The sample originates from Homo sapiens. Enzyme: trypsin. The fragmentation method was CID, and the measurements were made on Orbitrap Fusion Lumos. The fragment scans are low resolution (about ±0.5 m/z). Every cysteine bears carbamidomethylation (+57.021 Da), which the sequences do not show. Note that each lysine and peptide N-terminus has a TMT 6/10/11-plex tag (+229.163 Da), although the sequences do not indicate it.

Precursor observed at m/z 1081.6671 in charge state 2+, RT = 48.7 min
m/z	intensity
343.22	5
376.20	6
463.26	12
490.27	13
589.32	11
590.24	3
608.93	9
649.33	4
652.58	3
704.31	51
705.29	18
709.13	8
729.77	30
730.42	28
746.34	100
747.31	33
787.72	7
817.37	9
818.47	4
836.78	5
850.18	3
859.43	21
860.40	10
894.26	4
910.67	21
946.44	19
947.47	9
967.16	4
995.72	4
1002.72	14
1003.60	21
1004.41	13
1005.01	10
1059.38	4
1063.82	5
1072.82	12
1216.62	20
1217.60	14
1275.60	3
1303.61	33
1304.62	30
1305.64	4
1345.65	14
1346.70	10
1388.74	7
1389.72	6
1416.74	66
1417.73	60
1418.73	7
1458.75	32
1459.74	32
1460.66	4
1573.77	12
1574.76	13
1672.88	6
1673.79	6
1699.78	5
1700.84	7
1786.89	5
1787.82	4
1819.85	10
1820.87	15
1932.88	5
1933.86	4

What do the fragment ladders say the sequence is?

Precursor (2+) at m/z 1081.6671: neutral mass 2161.320 Da.

y ladder (C-terminus first), start = water + proton (19.018):
y1 376.20: +357.18 = K(+229.16)
y2 463.26: +87.06 = S
y3 649.33: +186.07 = W
y4 746.34: +97.01 = P
y5 859.43: +113.09 = L/I
y6 1216.62: +357.19 = K(+229.16)
y7 1345.65: +129.03 = E
y8 1458.75: +113.10 = L/I
y9 1573.77: +115.02 = D
y10 1672.88: +99.11 = V
y11 1819.85: +146.97 = F
Subtracting the last y ion from MH+: 342.48 = L/I with the terminal +229.16

b series read N-terminus first; origin at a proton (1.007):
b1 343.22: +342.21 = L/I with the terminal +229.16
b2 490.27: +147.05 = F
b3 589.32: +99.05 = V
b4 704.31: +114.99 = D
b5 817.37: +113.06 = L/I
b6 946.44: +129.07 = E
b7 1303.61: +357.17 = K(+229.16)
b8 1416.74: +113.13 = L/I
b10 1699.78: +283.04 = possibly P + W
b11 1786.89: +87.11 = S
Mass difference, last b ion to MH+ minus H2O: 357.43 = K(+229.16)

Assigned peptide IFVDIEKLPWSK, theoretical mass 2161.312 Da. Telling L from I takes more than these masses.

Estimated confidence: confident, 99%
Peaks accounted for:
| m/z | ion |
|---|---|
| 746.34 | y4 |
| 1416.74 | b8 |
| 1417.73 | b8 isotope |
| 704.31 | b4 |
| 1303.61 | b7 |
| 747.31 | y4 isotope |
| 1458.75 | y8 |
| 1459.74 | y8 isotope |
| 729.77 | y8²⁺ |
| 1304.62 | b7 isotope |
| 859.43 | y5 |
| 910.67 | y11²⁺ |
| 1216.62 | y6 |
| 946.44 | b6 |
| 705.29 | b4 isotope |
| 1345.65 | y7 |
| 1217.60 | y6 isotope |
| 1574.76 | y9 isotope |
| 490.27 | b2 |
| 1072.82 | parent-H2O²⁺ |
| 1573.77 | y9 |
| 463.26 | y2 |
| 589.32 | b3 |
| 1819.85 | y11 |
| 860.40 | y5 isotope |
| 1346.70 | y7 isotope |
| 947.47 | b6 isotope |
| 817.37 | b5 |
| 608.93 | y6²⁺ |
| 709.13 | b8²⁺ |
| 1388.74 | a8 |
| 376.20 | y1 |
| 1672.88 | y10 |
| 1673.79 | y10 isotope |
| 343.22 | b1 |
| 1699.78 | b10 |
| 836.78 | y10²⁺ |
| 1786.89 | b11 |
| 649.33 | y3 |
| 1787.82 | b11 isotope |
| 818.47 | b5 isotope |
| 1275.60 | a7 |
| 590.24 | b3 isotope |